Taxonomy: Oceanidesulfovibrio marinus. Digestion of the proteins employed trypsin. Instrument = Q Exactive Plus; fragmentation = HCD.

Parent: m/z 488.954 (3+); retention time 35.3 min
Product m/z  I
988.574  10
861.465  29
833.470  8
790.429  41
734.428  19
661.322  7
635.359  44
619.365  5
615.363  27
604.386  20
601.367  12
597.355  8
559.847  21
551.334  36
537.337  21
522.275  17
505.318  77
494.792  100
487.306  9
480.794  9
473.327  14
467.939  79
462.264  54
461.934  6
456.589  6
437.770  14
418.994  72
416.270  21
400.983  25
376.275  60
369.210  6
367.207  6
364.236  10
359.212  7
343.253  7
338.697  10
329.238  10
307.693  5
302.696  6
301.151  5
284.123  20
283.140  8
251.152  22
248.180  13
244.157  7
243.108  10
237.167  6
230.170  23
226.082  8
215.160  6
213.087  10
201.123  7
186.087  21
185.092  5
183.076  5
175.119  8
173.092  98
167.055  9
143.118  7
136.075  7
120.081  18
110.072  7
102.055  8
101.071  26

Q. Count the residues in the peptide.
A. It contains 10 residues.

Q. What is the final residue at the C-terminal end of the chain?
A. Lysine (K).

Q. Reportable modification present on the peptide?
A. Yes. To be listed: a TMT 6/10/11-plex tag on the N-terminus and a TMT 6/10/11-plex tag on K10.

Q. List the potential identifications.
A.
1. [+229.1629]-LFEGGGAVEK[+229.1629], confident

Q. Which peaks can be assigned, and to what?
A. 102.055 = Imm-E, 120.081 = Imm-F, 186.087 = GGA internal, 230.170 = tag ion, 243.108 = GGGA internal, 244.157 = y2-H2O++, 302.696 = y3++, 343.253 = b1, 376.275 = y1, 487.306 = y2-H2O, 505.318 = y2, 604.386 = y3, 619.365 = b3, 790.429 = b6, 833.470 = a7, 861.465 = b7

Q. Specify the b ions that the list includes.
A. b1, b3, b6 and b7.

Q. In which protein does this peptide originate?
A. STAS domain-containing protein (DQK91_17855, A0A6P1ZG40), residues 94 to 103.

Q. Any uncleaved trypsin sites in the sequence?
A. Missed sites: 0.

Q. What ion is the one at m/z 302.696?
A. m/z 302.696 is identified as y3++, representing the last 3 residues (VEK), charge 2+.